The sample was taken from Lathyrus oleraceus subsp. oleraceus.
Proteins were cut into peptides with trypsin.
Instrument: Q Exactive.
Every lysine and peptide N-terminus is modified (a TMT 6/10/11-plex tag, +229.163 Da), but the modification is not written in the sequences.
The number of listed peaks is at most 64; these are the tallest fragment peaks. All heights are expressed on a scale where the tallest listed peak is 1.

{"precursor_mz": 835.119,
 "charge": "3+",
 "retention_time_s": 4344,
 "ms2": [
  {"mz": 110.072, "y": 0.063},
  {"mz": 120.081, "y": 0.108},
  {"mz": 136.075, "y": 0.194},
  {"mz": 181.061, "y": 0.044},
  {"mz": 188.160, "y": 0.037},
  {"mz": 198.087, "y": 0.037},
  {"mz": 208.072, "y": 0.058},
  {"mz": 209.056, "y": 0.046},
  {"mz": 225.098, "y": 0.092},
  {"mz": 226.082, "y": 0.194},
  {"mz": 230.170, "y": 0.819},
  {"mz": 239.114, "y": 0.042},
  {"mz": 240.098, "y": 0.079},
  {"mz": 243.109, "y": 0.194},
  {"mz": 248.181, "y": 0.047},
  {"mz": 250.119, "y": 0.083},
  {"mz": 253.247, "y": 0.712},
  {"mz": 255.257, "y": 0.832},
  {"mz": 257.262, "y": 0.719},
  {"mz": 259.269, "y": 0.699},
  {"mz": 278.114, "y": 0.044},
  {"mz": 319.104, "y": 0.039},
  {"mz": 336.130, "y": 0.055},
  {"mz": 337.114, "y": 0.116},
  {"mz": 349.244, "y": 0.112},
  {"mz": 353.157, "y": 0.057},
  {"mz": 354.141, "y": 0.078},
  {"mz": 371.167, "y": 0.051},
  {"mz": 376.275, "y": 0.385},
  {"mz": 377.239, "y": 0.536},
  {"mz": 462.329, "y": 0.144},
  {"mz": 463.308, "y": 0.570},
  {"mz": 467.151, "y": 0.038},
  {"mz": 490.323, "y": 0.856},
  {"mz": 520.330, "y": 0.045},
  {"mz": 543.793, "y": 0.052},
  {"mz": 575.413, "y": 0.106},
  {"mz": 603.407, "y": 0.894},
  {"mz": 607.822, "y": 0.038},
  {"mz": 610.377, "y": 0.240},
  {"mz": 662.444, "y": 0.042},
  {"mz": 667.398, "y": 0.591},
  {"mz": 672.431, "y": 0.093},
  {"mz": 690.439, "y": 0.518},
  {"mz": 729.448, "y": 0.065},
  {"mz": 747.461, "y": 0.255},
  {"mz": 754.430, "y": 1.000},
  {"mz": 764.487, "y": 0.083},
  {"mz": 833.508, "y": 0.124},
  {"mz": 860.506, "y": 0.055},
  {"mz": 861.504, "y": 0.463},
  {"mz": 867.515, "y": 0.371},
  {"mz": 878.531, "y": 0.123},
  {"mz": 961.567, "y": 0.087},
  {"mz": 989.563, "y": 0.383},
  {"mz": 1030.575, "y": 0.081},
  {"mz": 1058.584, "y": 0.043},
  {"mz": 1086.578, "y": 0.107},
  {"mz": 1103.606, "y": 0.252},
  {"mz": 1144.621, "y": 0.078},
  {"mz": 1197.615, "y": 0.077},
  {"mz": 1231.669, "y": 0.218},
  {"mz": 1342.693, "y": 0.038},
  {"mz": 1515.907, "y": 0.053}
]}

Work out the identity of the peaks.
m/z 376.275: y1
m/z 463.308: y2
m/z 610.377: y3
m/z 667.398: y4
m/z 754.430: y5
m/z 867.515: y6
m/z 1030.575: y7
m/z 1144.621: y8
m/z 377.239: b1
m/z 490.323: b2
m/z 603.407: b3
m/z 690.439: b4
m/z 747.461: b5
m/z 861.504: b6
m/z 989.563: b7
m/z 1103.606: b8
m/z 1231.669: b9
m/z 672.431: b4-H2O
m/z 729.448: b5-H2O
m/z 1086.578: b8-NH3
m/z 1342.693: b10-NH3
m/z 349.244: a1
m/z 462.329: a2
m/z 575.413: a3
m/z 662.444: a4
m/z 833.508: a6
m/z 961.567: a7
m/z 243.109: int. NQ
m/z 250.119: int. NY-CO
m/z 278.114: int. NY
m/z 371.167: int. QNQ
m/z 120.081: immonium F
m/z 136.075: immonium Y
m/z 230.170: cleaved tag

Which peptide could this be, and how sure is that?
#1 FLLSGNQNQQNYLSGFSK (0.99)

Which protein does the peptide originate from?
Vicilin (P13918, Pisum sativum), residues 162 to 179 (not unique: other genes encoding it, 1).

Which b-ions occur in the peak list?
b1, b2, b3, b4, b5, b6, b7, b8 and b9.

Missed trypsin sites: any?
No missed sites.

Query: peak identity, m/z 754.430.
The peak at m/z 754.430 is the ion y5, which here means the last 5 residues (SGFSK), charge 1+.